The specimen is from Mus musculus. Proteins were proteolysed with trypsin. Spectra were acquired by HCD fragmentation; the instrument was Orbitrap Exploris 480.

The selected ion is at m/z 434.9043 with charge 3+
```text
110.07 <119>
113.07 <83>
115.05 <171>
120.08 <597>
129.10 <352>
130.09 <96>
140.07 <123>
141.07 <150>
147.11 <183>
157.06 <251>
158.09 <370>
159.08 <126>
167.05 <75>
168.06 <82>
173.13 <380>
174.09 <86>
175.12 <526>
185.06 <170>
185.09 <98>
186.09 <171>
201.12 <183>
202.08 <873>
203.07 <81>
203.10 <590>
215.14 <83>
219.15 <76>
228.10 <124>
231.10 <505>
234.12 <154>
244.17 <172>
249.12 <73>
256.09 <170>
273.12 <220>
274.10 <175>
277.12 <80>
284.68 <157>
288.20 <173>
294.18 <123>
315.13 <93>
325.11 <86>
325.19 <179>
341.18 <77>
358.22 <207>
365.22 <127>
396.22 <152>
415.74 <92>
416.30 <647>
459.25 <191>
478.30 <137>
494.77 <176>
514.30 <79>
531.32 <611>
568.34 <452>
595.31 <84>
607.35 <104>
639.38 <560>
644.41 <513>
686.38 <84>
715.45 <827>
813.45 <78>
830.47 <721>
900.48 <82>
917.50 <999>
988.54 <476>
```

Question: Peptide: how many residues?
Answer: 12 residues in total.

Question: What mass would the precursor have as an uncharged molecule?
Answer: Evaluating 3 × (m/z − 1.00728) gives 1301.691 Da.

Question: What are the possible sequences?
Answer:
1. ISNASDALDKIR (confident)

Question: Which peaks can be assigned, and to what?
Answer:
int AS-H2O	141.07
y1-NH3	158.09
int AS	159.08
a2	173.13
int SN-CO	174.09
y1	175.12
int SD-H2O	185.06
int NA	186.09
b2	201.12
int SN	202.08
int SD	203.07
int ASD-H2O	256.09
int SNA	273.12
int ASD	274.10
y2	288.20
y7^2	415.74
y3	416.30
y8^2	459.25
y9^2	494.77
y4-NH3	514.30
y4	531.32
y11^2	595.31
y5	644.41
y6	715.45
y7-NH3	813.45
y7	830.47
y8-NH3	900.48
y8	917.50
y9	988.54

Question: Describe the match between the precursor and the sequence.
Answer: Computed m/z 434.9053, giving -2.2 ppm error.